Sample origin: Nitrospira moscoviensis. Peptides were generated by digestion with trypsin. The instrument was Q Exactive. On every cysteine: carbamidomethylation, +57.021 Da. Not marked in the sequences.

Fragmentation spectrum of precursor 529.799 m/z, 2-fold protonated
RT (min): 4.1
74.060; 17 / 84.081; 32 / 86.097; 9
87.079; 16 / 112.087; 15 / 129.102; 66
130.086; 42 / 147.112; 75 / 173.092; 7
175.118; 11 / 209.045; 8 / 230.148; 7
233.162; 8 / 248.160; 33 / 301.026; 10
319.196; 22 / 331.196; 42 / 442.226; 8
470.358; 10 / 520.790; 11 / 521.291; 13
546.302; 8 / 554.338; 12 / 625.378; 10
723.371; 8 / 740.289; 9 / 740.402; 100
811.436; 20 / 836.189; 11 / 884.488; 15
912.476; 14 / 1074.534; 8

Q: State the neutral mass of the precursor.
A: A neutral mass of 1057.583 Da follows from (m/z − 1.00728) × 2.

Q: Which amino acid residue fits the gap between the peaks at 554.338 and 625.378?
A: The gap comes to 71.040. The residue that fits is alanine (A), residue mass 71.037.

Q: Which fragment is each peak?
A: {"y1": 147.112, "y2": 248.160, "y3": 319.196, "b6": 554.338, "b7": 625.378, "b8": 740.402, "b9": 811.436, "y1-18": 129.102, "y1-17": 130.086, "y2-18": 230.148, "y10-18": 884.488, "b8-17": 723.371, "precursor-18^2+": 520.790, "precursor-17^2+": 521.291, "internal-AT": 173.092, "T immonium": 74.060, "K-17 immonium": 84.081, "R-17 immonium": 112.087}

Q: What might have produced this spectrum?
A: RVVAAGADATK
Confidence: 0.99